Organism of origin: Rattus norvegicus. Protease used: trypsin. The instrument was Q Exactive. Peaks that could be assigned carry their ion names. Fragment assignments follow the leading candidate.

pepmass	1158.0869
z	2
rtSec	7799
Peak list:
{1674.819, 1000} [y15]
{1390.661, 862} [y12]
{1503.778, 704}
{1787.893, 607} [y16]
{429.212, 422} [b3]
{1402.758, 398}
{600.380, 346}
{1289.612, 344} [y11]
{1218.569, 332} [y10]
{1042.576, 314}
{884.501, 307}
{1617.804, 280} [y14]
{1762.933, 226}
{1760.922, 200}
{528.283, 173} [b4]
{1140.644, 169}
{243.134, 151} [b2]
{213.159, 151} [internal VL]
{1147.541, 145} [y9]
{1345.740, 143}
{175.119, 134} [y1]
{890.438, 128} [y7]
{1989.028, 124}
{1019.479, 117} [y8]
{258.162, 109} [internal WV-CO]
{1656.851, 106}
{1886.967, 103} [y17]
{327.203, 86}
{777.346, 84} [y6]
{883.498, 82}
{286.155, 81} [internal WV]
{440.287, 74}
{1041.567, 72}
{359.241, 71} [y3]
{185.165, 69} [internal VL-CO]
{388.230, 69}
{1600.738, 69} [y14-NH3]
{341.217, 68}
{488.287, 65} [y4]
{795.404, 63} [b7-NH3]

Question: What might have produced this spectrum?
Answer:
1) LEWVLGNITAAQELC(cam)EEALR [99%]

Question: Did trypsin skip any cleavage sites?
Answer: No, none.

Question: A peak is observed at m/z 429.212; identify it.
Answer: You are looking at b3 at m/z 429.212, which corresponds to the first 3 residues (LEW), charge 1+.

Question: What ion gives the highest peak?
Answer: m/z 1674.819 is assigned as y15, that is, the last 15 residues (GNITAAQELCEEALR), charge 1+.